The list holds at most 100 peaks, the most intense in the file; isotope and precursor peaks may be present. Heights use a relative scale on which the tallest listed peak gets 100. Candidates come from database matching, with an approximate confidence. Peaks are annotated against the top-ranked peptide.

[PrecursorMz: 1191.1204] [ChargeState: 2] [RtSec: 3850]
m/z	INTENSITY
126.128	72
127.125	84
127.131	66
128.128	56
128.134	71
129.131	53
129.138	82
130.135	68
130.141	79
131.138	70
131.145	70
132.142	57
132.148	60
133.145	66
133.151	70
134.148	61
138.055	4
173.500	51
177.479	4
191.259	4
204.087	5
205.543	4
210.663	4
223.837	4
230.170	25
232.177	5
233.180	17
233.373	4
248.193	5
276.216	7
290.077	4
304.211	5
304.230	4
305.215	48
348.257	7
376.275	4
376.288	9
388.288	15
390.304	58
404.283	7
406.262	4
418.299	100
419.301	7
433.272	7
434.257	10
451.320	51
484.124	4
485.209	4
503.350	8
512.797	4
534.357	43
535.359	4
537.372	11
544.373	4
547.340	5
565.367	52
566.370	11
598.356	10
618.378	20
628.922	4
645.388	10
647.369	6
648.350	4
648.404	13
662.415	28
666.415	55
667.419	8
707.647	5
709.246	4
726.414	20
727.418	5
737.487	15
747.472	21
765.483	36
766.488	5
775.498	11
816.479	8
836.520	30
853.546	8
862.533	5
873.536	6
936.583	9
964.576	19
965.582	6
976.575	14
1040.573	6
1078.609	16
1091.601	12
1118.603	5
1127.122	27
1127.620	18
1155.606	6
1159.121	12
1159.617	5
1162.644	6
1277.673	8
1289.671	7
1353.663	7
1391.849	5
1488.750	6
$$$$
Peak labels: y1 +K(+304.21) (451.320); y2 +M(+15.99) (598.356); y3 +Q (726.414); y6 +NSI (1040.573); y7 +D (1155.606); b1 +(+304.21)-I (418.299); b2 +F (565.367); b3 +T (666.415); b4 +V (765.483); b5 +A (836.520); b6 +Q (964.576); y2-64 (534.357); y3-64 (662.415); y4-64 (775.498); y5-64 (862.533); y6-64 (976.575); y7-64 (1091.601); y9-64 (1353.663); b3-18 (648.404); b4-18 (747.472); b8-64 (1162.644); b9-64 (1277.673); a1 (390.304); a2 (537.372); a4 (737.487); a6 (936.583); p-64^2+ (1159.121); cleaved tag (305.215); reporter ion (126.128); reporter ion (127.125); reporter ion (127.131); reporter ion (128.128); reporter ion (128.134); reporter ion (129.131); reporter ion (129.138); reporter ion (130.135); reporter ion (130.141); reporter ion (131.138); reporter ion (131.145); reporter ion (132.142); reporter ion (132.148); reporter ion (133.145); reporter ion (133.151); reporter ion (134.148); b1 M+1 (419.301); y2-64 M+1 (535.359); b2 M+1 (566.370); b3 M+1 (667.419); y3 M+1 (727.418); b4 M+1 (766.488); b6 M+1 (965.582); p-64^2+ M+1 (1159.617)
Top hit: (+304.21)-IFTVAQM(+15.99)DDNSIQM(+15.99)K(+304.21)
Conf.: almost certain, 99%
Modifications: a TMTpro tag on the N-terminus, oxidation on M7, oxidation on M14 and a TMTpro tag on K15; Theoretical neutral mass: 2380.2264 Da; Mass error: -0.0 ppm; Bonds covered: 11 of 14; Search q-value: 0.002; Precursor neutral mass: 2380.226 Da

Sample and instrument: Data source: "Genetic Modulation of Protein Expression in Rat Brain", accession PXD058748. The sample is from Rattus norvegicus. Experimental condition: material: whole brain. The protease here was trypsin. For these measurements the instrument was Orbitrap Fusion and fragmentation was done by HCD.